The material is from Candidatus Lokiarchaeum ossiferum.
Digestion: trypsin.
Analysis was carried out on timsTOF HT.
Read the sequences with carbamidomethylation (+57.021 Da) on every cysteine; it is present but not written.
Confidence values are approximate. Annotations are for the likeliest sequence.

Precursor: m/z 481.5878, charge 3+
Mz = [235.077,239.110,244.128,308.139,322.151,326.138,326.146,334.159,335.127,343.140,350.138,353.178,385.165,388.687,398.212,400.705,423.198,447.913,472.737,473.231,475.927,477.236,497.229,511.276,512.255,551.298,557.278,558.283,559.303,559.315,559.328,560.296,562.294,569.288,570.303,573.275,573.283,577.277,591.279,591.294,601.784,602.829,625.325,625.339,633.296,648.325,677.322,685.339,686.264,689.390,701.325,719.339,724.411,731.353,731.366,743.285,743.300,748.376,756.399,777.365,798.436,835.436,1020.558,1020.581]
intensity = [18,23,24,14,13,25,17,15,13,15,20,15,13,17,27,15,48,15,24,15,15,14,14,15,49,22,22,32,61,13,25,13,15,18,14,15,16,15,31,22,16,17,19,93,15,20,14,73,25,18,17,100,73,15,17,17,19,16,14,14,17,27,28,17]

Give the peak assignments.
b7 (719.34), y6 (625.34), y7 (724.41), y5 (512.26), b4 (423.20), y10 (1020.56), y8-NH3 (835.44), y4 (398.21), y3-NH3 (244.13), b2 (239.11), b6 (591.29), b3 (326.15), y12^2 (602.83), b7-H2O (701.33), b8-H2O^2 (400.71), b6-H2O (573.28), b3-H2O (308.14), int(HSP) (322.15), y11^2 (559.32)

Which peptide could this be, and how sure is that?
1) THSPPAQVINHGGK, very strong, 99%

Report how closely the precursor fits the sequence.
That is an error of -0.7 ppm, since the calculated m/z is 481.5881.

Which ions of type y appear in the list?
y4, y5, y6, y7, y10, y11 and y12.

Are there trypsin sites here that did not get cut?
None were missed.